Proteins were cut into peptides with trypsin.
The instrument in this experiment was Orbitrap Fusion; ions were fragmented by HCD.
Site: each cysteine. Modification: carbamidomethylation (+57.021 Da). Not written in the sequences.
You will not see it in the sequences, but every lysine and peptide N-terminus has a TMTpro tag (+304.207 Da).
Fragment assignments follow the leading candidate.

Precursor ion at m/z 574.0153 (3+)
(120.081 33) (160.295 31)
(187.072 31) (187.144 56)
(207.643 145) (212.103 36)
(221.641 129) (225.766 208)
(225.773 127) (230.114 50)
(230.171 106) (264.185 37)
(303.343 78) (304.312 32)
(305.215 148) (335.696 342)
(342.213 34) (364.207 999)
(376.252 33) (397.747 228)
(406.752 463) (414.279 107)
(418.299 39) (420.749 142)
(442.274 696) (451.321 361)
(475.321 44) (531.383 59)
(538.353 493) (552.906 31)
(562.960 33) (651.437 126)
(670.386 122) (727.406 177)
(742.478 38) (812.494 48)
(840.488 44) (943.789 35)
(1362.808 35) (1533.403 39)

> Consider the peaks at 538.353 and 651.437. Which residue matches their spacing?
The spacing comes out at 113.084. That corresponds to leucine or isoleucine (L/I), residue mass 113.084.

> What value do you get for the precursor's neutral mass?
The calculation (m/z − 1.00728) × 3 returns 1719.024 Da.

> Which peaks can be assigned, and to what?
ion	m/z
internal AGT-H2O	212.103
b1^2	221.641
internal AGT	230.114
intact tag	305.215
b3^2	335.696
b4^2	364.207
a1	414.279
b5^2	420.749
b1	442.274
y1	451.321
y2	538.353
y3	651.437
b3	670.386
b4	727.406
a5	812.494
b5	840.488

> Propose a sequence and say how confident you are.
* HIDGLAGTLSK 0.99

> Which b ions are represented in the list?
b1, b3, b4 and b5.

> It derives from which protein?
Poly [ADP-ribose] polymerase (Parp14, F1LZ05), residues 820 to 830.

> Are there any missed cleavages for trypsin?
Missed cleavages: none.

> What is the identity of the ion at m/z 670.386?
The ion b3 gives the peak at m/z 670.386; it corresponds to the first 3 residues (HID), charge 1+.